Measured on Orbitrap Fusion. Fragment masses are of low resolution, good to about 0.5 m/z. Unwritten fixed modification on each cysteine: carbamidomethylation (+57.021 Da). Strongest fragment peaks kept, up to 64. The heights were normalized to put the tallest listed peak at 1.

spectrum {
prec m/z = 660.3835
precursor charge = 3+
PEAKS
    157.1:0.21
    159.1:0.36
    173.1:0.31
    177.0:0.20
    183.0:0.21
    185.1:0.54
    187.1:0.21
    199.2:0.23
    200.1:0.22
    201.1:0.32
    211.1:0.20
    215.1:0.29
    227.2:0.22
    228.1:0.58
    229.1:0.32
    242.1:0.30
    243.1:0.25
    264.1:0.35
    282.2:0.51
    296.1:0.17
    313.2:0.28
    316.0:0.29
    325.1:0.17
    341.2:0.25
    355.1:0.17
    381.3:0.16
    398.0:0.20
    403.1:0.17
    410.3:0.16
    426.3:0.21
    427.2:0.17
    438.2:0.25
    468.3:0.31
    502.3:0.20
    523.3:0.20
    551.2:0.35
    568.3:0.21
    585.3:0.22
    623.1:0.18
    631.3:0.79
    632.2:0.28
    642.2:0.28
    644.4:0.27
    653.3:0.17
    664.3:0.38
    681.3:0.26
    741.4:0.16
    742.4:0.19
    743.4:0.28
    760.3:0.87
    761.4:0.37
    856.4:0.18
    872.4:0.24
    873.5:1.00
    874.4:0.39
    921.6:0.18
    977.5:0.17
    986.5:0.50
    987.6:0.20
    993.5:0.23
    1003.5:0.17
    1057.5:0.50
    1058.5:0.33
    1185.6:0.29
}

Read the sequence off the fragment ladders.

Neutral mass 1978.129 Da (precursor m/z 660.3835, 3+).

y ladder (C-terminus first), start = water + proton (19.018):
y? 185.1: +166.1 = residues not identified by this step
y? 282.2: +97.1 = P
y? 468.3: +186.1 = W
y? 631.3: +163.0 = Y
y? 760.3: +129.0 = E
y? 873.5: +113.2 = L/I
y? 986.5: +113.0 = L/I
y? 1057.5: +71.0 = A
y? 1185.6: +128.1 = K/Q
Interval from the last y ion to the full peptide (MH+): 793.5 = residues not identified by this step

The b series goes from the N-terminus, and its starting value is a proton (1.007):
b2 228.1: +227.1 = possibly A + R, or K/Q + V, or L/I + N (order not shown)
b3 341.2: +113.1 = L/I
b? 568.3: +227.1 = possibly A + R, or K/Q + V, or L/I + N (order not shown)
b? 681.3: +113.0 = L/I
b? 993.5: +312.2 = tentatively R + R

b 681.3 plus y 1185.6 differs from the neutral mass plus two protons by 113.2 = L/I

Together the steps give <gap 227.1>L<gap 227.1>LL(K/Q)ALLEYWP<gap 166.1>, with each open stretch written as its mass. Each L may be isoleucine.

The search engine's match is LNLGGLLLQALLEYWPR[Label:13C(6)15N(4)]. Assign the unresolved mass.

- LN: calculated 227.127, observed 227.1
- GGL: calculated 227.127, observed 227.1
- R[Label:13C(6)15N(4)]: calculated 166.109, observed 166.1
Calculated mass 1978.128 Da; observed 1978.129 Da.

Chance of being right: 0.99
What each peak is: 185.1 y1, 282.2 y2, 468.3 y3, 631.3 y4, 760.3 y5, 873.5 y6, 986.5 y7, 1057.5 y8, 1185.6 y9, 228.1 b2, 341.2 b3, 568.3 b6, 681.3 b7, 398.0 b8^2, 993.5 b10, 264.1 y2-H2O, 742.4 y5-H2O, 856.4 y6-NH3, 211.1 b2-NH3, 438.2 b5-NH3, 313.2 a3, 159.1 immonium W, 632.2 y4 13C, 761.4 y5 13C, 874.4 y6 13C, 987.6 y7 13C, 1058.5 y8 13C